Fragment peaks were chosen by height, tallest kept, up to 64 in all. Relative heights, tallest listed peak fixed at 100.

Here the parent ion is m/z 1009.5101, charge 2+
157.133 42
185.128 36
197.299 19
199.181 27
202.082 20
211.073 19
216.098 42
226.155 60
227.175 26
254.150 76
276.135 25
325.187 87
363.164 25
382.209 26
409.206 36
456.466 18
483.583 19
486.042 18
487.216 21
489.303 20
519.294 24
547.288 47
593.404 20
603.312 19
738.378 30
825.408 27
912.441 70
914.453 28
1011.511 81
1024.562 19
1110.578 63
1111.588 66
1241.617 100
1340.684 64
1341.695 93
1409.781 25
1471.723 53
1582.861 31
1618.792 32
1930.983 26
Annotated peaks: {"y3": 409.206, "y6": 738.378, "y7": 825.408, "y8": 912.441, "y9": 1011.511, "y10": 1110.578, "y11": 1241.617, "y12": 1340.684, "y13": 1471.723, "y14": 1618.792, "b2": 185.128, "b5": 547.288, "y4-H2O": 519.294, "b3-H2O": 254.150, "b4-H2O": 382.209, "a2": 157.133, "internal SN": 202.082, "internal SQ": 216.098, "internal QF": 276.135, "internal SQF": 363.164, "y10 13C": 1111.588, "y12 13C": 1341.695}
Rank 1: ALSQFMVMVVSSNSKFDK (prob. 0.99)
Modified residues: none
Elemental formula: C89H144N22O27S2
Calculated monoisotopic mass: 2017.0013 Da
Matched intensity: 68%
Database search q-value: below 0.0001
Protein's organism: Flavobacterium johnsoniae
Observed mass: 2017.006 Da
Residues whose order the peaks leave open: A1-L2, S3-Q4, N13-K15, F16-K18

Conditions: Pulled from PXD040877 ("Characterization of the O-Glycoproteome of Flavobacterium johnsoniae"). Organism of origin: Flavobacterium johnsoniae UW101. Conditions of this sample: strain: UW101; extract: SDS-PAGE gel bands, trypsin digest. Digestion protease: trypsin. The measurements were made on Orbitrap Fusion Lumos.